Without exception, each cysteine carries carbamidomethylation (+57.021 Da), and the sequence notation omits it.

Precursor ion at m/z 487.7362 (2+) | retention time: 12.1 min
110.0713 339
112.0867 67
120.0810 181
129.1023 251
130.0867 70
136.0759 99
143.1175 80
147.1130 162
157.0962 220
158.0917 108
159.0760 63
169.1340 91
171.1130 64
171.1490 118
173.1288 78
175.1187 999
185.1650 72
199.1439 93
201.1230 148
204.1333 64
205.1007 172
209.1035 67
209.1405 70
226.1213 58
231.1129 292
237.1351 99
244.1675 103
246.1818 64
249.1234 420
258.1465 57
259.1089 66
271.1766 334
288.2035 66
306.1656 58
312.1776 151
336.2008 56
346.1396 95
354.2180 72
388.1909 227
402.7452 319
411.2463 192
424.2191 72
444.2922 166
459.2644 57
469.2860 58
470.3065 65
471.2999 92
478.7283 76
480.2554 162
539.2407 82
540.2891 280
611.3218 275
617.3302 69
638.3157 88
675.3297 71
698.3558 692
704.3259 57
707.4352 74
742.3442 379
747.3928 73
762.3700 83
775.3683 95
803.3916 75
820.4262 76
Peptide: EFSAEVHR (prob. 0.99)
Chemical formula: C42H63N13O14; Calculated monoisotopic mass: 973.4617 Da; Error: -4.0 ppm; Cleavages seen: 6 of 7; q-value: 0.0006; Order taken from the database: E1-F2
Peaks accounted for: y_1 = 175.1187, y_6 = 698.3558, a_2 = 249.1234, immonium H = 110.0713, y_4 = 540.2891, y_5 = 611.3218, y_3 = 411.2463, immonium F = 120.0810, y_2 = 312.1776, y_1-17 = 158.0917, internal VH = 237.1351, b_3-18 = 346.1396, parent-18(2+) = 478.7283, internal VH-28 = 209.1405, immonium R-17 = 112.0867, b_2-18 = 259.1089, internal SA = 159.0760, y_5(2+) = 306.1656

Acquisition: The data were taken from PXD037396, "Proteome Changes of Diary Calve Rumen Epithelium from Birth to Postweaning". The analysed material came from Bos taurus. Sample details: strain: Holstein; material: rumen epithelium. enzyme=trypsin. The peptide ions were fragmented by HCD; the mass spectrometer was Q Exactive HF.